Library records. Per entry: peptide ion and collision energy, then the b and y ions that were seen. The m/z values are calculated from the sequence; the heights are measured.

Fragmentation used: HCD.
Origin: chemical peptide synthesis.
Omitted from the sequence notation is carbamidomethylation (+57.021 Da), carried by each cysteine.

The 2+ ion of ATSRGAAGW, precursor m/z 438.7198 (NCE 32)
[
173.0921:7 = b(2)
205.0972:60 = y(1)
262.1186:44 = y(2)
309.1613:1 = y(6)++
333.1557:2 = y(3)
336.6748:1 = b(8)++
403.2012:1 = y(8)++
416.2252:11 = b(4)
473.2467:6 = b(5)
544.2838:26 = b(6)
615.3209:53 = b(7)
617.3154:3 = y(6)
672.3423:100 = b(8)
704.3475:51 = y(7)
805.3951:15 = y(8)
]

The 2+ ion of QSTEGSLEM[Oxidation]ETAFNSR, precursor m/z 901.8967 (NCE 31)
[
175.1190:20 = y(1)
216.0979:42 = b(2)
262.1510:25 = y(2)
317.1456:11 = b(3)
376.1939:54 = y(3)
446.1881:4 = b(4)
523.2623:53 = y(4)
550.7375:5 = y(9)++
594.2994:63 = y(5)
695.3471:70 = y(6)
794.3514:4 = y(14)++
824.3897:67 = y(7)
971.4251:79 = y(8)
1100.4677:100 = y(9)
1213.5518:39 = y(10)
1300.5837:34 = y(11)
1357.6052:68 = y(12)
1486.6478:16 = y(13)
1587.6956:15 = y(14)
]

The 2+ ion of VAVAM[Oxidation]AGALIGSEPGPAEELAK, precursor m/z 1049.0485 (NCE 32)
[
147.1128:4 = y(1)
171.1128:13 = b(2)
218.1499:8 = y(2)
270.1812:13 = b(3)
341.2183:8 = b(4)
460.2766:9 = y(4)
488.2537:6 = b(5)
616.3123:7 = b(7)
687.3494:22 = b(8)
757.4091:12 = y(7)
800.4335:13 = b(9)
814.4305:12 = y(8)
911.4833:100 = y(9)
1040.5259:8 = y(10)
1127.5579:15 = y(11)
1184.5793:72 = y(12)
1297.6635:36 = y(13)
1410.7474:23 = y(14)
1538.8060:13 = y(16)
1609.8431:8 = y(17)
]

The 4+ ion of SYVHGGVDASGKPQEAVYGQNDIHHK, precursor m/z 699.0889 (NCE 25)
[
147.1128:13 = y(1)
251.1026:37 = b(2)
267.6610:5 = y(4)++
284.1717:23 = y(2)
350.1711:9 = b(3)
382.1959:9 = y(6)++
421.2306:15 = y(3)
443.7063:3 = b(9)++
446.2252:5 = y(7)++
474.7359:23 = y(8)++
487.2223:31 = b(10)++
487.2299:31 = b(4)
504.9074:10 = b(15)+++
528.5865:9 = b(16)+++
534.3147:10 = y(4)
544.2514:8 = b(5)
545.9340:26 = y(14)+++
556.2676:44 = y(9)++
561.6093:4 = b(17)+++
579.7805:15 = b(12)++
601.2729:6 = b(6)
605.8018:6 = y(10)++
628.3069:6 = b(13)++
641.3204:5 = y(11)++
649.3416:15 = y(5)
660.3292:46 = y(18)+++
692.3362:6 = b(14)++
698.6715:23 = y(19)+++
750.7014:9 = y(21)+++
754.0137:4 = b(22)+++
756.8575:22 = b(15)++
763.3846:26 = y(6)
769.7086:53 = y(22)+++
792.3761:55 = b(16)++
815.3949:100 = y(23)+++
818.3973:81 = y(14)++
837.3947:25 = b(24)+++
841.9103:71 = b(17)++
848.4177:17 = y(24)+++
882.4448:5 = y(15)++
883.0810:7 = b(25)+++
886.4053:15 = b(9)
891.4431:11 = y(7)
910.9556:5 = y(16)++
923.4420:12 = b(18)++
948.4646:33 = y(8)
951.9527:6 = b(19)++
954.4716:5 = y(17)++
973.4374:8 = b(10)
1015.9819:4 = b(20)++
1030.4589:16 = b(11)
1047.5035:6 = y(19)++
1111.5280:22 = y(9)
1130.5168:7 = b(22)++
1158.5538:7 = b(12)
]

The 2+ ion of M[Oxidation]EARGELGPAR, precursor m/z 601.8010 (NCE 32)
[
175.1190:40 = y(1)
348.1224:4 = b(3)
400.2303:12 = y(4)
463.7620:100 = y(9)++
513.3143:27 = y(5)
690.2875:11 = b(6)
699.3784:20 = y(7)
803.3716:5 = b(7)
860.3931:8 = b(8)
1028.4829:6 = b(10)
]

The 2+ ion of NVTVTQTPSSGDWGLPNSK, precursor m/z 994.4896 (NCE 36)
[
147.1128:2 = y(1)
214.1186:43 = b(2)
234.1448:12 = y(2)
315.1663:19 = b(3)
348.1878:10 = y(3)
445.2405:100 = y(4)
515.2824:6 = b(5)
558.3246:9 = y(5)
615.3461:17 = y(6)
622.7990:2 = y(12)++
801.4254:23 = y(7)
916.4523:2 = y(8)
928.4734:2 = b(9)
973.4738:2 = y(9)
1060.5059:3 = y(10)
1147.5378:3 = y(11)
1244.5906:34 = y(12)
1345.6383:7 = y(13)
]

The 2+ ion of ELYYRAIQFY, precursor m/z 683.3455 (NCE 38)
[
182.0812:100 = y(1)
243.1339:34 = b(2)
329.1496:53 = y(2)
406.1973:10 = b(3)
457.2082:3 = y(3)
569.2606:2 = b(4)
725.3617:39 = b(5)
796.3988:48 = b(6)
797.4304:30 = y(6)
909.4828:51 = b(7)
960.4938:57 = y(7)
1037.5415:88 = b(8)
1123.5571:85 = y(8)
1184.6099:5 = b(9)
1236.6411:3 = y(9)
]

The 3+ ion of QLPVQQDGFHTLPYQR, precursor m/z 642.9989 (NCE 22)
[
175.1190:1 = y(1)
242.1499:40 = b(2)
282.1505:1 = y(4)++
303.1775:1 = y(2)
339.2027:1 = b(3)
438.2711:1 = b(4)
457.7458:2 = y(7)++
466.2408:1 = y(3)
531.2800:1 = y(8)++
559.7907:10 = y(9)++
563.2936:76 = y(4)
566.3297:1 = b(5)
575.7856:1 = b(10)++
617.3042:7 = y(10)++
626.3094:1 = b(11)++
676.3777:2 = y(5)
681.3335:10 = y(11)++
682.8515:1 = b(12)++
745.3628:12 = y(12)++
777.4254:2 = y(6)
794.8970:4 = y(13)++
809.4152:1 = b(7)
843.4233:100 = y(14)++
899.9654:1 = y(15)++
914.4843:1 = y(7)
1061.5527:1 = y(8)
1118.5741:1 = y(9)
1233.6011:1 = y(10)
1361.6597:1 = y(11)
]

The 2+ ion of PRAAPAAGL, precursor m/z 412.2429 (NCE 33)
[
132.1019:77 = y(1)
189.1234:84 = y(2)
198.6213:2 = b(4)++
247.1477:18 = b(5)++
254.1611:9 = b(2)
260.1605:5 = y(3)
282.6663:12 = b(6)++
318.1848:11 = b(7)++
325.1983:3 = b(3)
346.6956:2 = b(8)++
396.2354:28 = b(4)
428.2504:2 = y(5)
493.2881:4 = b(5)
564.3253:100 = b(6)
635.3624:60 = b(7)
692.3839:69 = b(8)
]

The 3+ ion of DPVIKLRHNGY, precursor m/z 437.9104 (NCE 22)
[
182.0812:33 = y(1)
213.0870:15 = b(2)
239.1026:5 = y(2)
312.1554:11 = b(3)
425.2395:8 = b(4)
444.2459:17 = y(7)++
480.2929:9 = b(8)++
500.7880:65 = y(8)++
537.3143:10 = b(9)++
550.3222:100 = y(9)++
565.8251:23 = b(10)++
598.8486:27 = y(10)++
]